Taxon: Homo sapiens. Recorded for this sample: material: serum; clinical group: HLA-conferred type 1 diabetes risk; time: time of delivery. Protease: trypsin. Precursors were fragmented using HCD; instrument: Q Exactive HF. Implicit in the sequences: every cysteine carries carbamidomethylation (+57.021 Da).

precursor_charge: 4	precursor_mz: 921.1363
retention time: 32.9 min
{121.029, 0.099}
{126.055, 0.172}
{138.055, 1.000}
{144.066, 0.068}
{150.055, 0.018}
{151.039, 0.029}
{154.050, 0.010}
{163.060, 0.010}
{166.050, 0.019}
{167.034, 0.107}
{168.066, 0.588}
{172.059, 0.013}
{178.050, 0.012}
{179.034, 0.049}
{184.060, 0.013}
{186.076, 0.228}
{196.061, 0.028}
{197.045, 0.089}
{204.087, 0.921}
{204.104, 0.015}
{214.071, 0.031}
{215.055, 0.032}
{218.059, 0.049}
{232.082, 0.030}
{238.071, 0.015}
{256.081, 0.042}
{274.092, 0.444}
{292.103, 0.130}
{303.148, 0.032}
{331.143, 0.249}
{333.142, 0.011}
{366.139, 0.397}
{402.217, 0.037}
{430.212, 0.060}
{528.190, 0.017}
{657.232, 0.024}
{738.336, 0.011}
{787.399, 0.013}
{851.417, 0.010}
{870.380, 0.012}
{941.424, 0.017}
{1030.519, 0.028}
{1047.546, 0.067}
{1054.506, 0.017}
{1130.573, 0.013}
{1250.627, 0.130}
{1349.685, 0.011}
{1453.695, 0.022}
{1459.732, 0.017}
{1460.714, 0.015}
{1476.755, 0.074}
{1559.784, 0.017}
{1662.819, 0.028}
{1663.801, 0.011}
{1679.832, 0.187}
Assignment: CGLVPVLAENYN(+2204.77)K (90%)
Mods: an N-glycan of composition HexNAc4Hex5NeuAc2 on N12 | Chemical formula: C149H241N23O81S | Error: -0.2 ppm | Explained intensity: 80% | Organism: Homo sapiens | Order not shown by the fragments: C1-G2, P5-V6, A8-K13
Matched peaks:
{121.029, 0.099} none
{126.055, 0.172} none
{138.055, 1.000} oxonium HexNAc fragment
{144.066, 0.068} oxonium HexNAc fragment
{150.055, 0.018} none
{151.039, 0.029} none
{154.050, 0.010} none
{163.060, 0.010} none
{166.050, 0.019} none
{167.034, 0.107} none
{168.066, 0.588} oxonium HexNAc-2H2O
{172.059, 0.013} none
{178.050, 0.012} none
{179.034, 0.049} none
{184.060, 0.013} none
{186.076, 0.228} oxonium HexNAc-H2O
{196.061, 0.028} none
{197.045, 0.089} none
{204.087, 0.921} oxonium HexNAc
{204.104, 0.015} none
{214.071, 0.031} none
{215.055, 0.032} none
{218.059, 0.049} b2
{232.082, 0.030} none
{238.071, 0.015} none
{256.081, 0.042} none
{274.092, 0.444} oxonium NeuAc-H2O
{292.103, 0.130} oxonium NeuAc
{303.148, 0.032} a3
{331.143, 0.249} b3
{333.142, 0.011} none
{366.139, 0.397} oxonium HexHexNAc
{402.217, 0.037} a4
{430.212, 0.060} b4
{528.190, 0.017} oxonium Hex2HexNAc
{657.232, 0.024} oxonium HexHexNAcNeuAc
{738.336, 0.011} y6
{787.399, 0.013} none
{851.417, 0.010} y7
{870.380, 0.012} none
{941.424, 0.017} none
{1030.519, 0.028} y9-NH3
{1047.546, 0.067} y9
{1054.506, 0.017} none
{1130.573, 0.013} none
{1250.627, 0.130} none
{1349.685, 0.011} none
{1453.695, 0.022} none
{1459.732, 0.017} none
{1460.714, 0.015} none
{1476.755, 0.074} Y0
{1559.784, 0.017} none
{1662.819, 0.028} none
{1663.801, 0.011} none
{1679.832, 0.187} Y1